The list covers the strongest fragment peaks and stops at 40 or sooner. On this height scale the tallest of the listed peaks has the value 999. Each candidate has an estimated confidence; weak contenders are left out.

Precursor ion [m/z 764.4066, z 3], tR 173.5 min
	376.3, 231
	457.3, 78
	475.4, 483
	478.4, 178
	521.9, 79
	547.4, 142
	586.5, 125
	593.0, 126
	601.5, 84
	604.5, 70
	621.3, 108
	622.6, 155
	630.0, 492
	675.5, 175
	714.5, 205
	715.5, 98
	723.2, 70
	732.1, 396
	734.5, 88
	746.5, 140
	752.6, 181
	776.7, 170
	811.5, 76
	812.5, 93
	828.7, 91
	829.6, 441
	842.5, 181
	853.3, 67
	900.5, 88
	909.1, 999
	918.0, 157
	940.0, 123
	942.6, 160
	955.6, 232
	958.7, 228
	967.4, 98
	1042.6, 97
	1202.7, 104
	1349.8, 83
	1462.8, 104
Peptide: [TMT6plex]-ENQLQLSC[Carbamidomethyl]FINQ[Ammonia-loss]EVK[TMT6plex], 40%; else [TMT6plex]-ENQLQLSC[Carbamidomethyl]FIN[Ammonia-loss]QEVK[TMT6plex], 35%; else another sequence or form, 25%
Positional isomers that this scan does not fully resolve.
Precursor neutral mass: 2290.198 Da
Assignments, assuming the first:
ion	m/z
y1+	376.3
y2-H2O+	457.3
y2+	475.4
b6++	478.4
b7++	521.9
y3-H2O+	586.5
b8-H2O++	593.0
b3+	601.5
y3+	604.5
b9++	675.5
b4+	714.5
y4+	715.5
b10-H2O++	723.2
b10++	732.1
y5-H2O+	811.5
y5-NH3+	812.5
y5+	829.6
b5+	842.5
b13++	909.1
y6+	942.6
b6+	955.6
b14++	958.7
y14++	967.4
b7+	1042.6
b8+	1202.7
b9+	1349.8
b10+	1462.8

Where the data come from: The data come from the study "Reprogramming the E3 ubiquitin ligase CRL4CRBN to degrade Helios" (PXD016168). Sample organism: Homo sapiens. Recorded for this sample: run type: fraction series; strain: Jurkat; material: cells; health: T-cell acute lymphoblastic leukemia cell line; time: 4 hours; tmt channels: vehicle (DMSO) x3, ALV1 1 µM, ALV2 1 µM; fraction: 13. Proteins were proteolysed with trypsin. The fragmentation method was CID, and the measurements were made on Orbitrap Fusion Lumos. The fragment scans are low resolution (about ±0.5 m/z).